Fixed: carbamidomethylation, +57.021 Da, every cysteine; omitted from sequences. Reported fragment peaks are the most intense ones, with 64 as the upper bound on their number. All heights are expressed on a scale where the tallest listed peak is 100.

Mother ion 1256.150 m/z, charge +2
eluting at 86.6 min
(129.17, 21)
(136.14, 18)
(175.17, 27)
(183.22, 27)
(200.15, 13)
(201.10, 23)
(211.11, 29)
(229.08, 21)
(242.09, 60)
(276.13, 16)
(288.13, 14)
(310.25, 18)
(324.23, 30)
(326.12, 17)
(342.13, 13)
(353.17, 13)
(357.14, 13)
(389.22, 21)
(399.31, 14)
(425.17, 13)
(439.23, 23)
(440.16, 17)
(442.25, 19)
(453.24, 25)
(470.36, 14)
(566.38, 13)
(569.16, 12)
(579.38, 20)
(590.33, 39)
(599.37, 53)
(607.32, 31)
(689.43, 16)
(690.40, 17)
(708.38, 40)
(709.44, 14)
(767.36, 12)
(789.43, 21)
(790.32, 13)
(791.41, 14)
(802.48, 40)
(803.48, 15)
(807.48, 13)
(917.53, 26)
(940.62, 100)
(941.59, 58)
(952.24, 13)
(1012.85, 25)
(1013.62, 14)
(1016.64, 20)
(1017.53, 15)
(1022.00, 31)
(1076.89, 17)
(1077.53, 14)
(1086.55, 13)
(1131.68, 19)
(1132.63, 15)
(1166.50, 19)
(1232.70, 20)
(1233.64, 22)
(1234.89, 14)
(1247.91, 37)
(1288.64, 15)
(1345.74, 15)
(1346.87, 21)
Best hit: IQVEHTVTEEITDVDLVSSQLR (confident)
Chemical formula: C107H179N29O40
Theoretical neutral mass: 2510.2864 Da
Cleavages seen: 15 of 21
Protein match: Pyruvate carboxylase (pca, I7G857)
Residues whose order the peaks leave open: I1-Q2, V3-E4, T8-E10, S18-Q20
Assignments:
(129.17, 21) "?"
(136.14, 18) "?"
(175.17, 27) "y1"
(183.22, 27) "?"
(200.15, 13) "?"
(201.10, 23) "?"
(211.11, 29) "?"
(229.08, 21) "?"
(242.09, 60) "b2"
(276.13, 16) "?"
(288.13, 14) "y2"
(310.25, 18) "?"
(324.23, 30) "b3-NH3"
(326.12, 17) "?"
(342.13, 13) "?"
(353.17, 13) "?"
(357.14, 13) "?"
(389.22, 21) "?"
(399.31, 14) "?"
(425.17, 13) "?"
(439.23, 23) "?"
(440.16, 17) "?"
(442.25, 19) "a4"
(453.24, 25) "b4-NH3"
(470.36, 14) "b4"
(566.38, 13) "?"
(569.16, 12) "?"
(579.38, 20) "a5"
(590.33, 39) "y5"
(599.37, 53) "?"
(607.32, 31) "b5"
(689.43, 16) "y6"
(690.40, 17) "b6-H2O"
(708.38, 40) "b6"
(709.44, 14) "b6 isotope"
(767.36, 12) "?"
(789.43, 21) "b7-H2O"
(790.32, 13) "?"
(791.41, 14) "?"
(802.48, 40) "y7"
(803.48, 15) "y7 isotope"
(807.48, 13) "b7"
(917.53, 26) "y8"
(940.62, 100) "?"
(941.59, 58) "?"
(952.24, 13) "?"
(1012.85, 25) "?"
(1013.62, 14) "?"
(1016.64, 20) "y9"
(1017.53, 15) "y9 isotope"
(1022.00, 31) "y18 2+"
(1076.89, 17) "?"
(1077.53, 14) "?"
(1086.55, 13) "?"
(1131.68, 19) "y10"
(1132.63, 15) "y10 isotope"
(1166.50, 19) "b10"
(1232.70, 20) "y11"
(1233.64, 22) "?"
(1234.89, 14) "?"
(1247.91, 37) "?"
(1288.64, 15) "?"
(1345.74, 15) "y12"
(1346.87, 21) "?"

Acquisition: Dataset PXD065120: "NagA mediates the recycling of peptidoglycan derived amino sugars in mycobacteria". The specimen is from Mycolicibacterium smegmatis. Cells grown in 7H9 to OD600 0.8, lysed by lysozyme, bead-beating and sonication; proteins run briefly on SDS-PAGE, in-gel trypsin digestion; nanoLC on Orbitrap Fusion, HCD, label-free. The digest was prepared with trypsin. The instrument in this experiment was Orbitrap Fusion. Fragment masses are of low resolution, good to about 0.5 m/z.